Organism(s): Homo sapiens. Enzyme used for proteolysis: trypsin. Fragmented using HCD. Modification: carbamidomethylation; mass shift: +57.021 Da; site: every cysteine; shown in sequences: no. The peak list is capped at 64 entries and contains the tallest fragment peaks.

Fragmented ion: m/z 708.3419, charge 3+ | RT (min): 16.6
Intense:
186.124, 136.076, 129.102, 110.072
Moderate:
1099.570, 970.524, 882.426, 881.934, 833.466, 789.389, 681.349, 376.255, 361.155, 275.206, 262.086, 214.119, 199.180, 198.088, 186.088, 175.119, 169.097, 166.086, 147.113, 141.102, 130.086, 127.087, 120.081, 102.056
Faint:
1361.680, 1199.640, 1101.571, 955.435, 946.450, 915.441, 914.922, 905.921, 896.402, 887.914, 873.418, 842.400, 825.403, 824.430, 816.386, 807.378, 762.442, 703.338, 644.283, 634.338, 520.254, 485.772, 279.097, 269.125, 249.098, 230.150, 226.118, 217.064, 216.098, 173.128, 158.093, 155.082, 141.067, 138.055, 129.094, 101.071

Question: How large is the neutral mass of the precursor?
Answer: That works out to 2122.004 Da: (m/z − 1.00728) × 3.

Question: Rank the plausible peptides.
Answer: NVM[Oxidation]NATDYVEHAKEETKK 99%

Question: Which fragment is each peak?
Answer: 102.056 = E immonium, 110.072 = H immonium, 129.102 = y1-H2O, 130.086 = y1-NH3, 136.076 = Y immonium, 147.113 = y1, 158.093 = NA-CO internal, 186.088 = NA internal, 186.124 = a2, 214.119 = b2, 230.150 = TK internal, 262.086 = M[Oxidation]N internal, 275.206 = y2, 279.097 = DY internal, 361.155 = b3, 376.255 = y3, 485.772 = y8++, 634.338 = y5, 681.349 = y11++, 762.442 = y6, 789.389 = y13++, 816.386 = y14-NH3++, 833.466 = y7, 873.418 = y15-NH3++, 881.934 = y15++, 946.450 = y16-H2O++, 955.435 = y16++, 970.524 = y8, 1099.570 = y9, 1361.680 = y11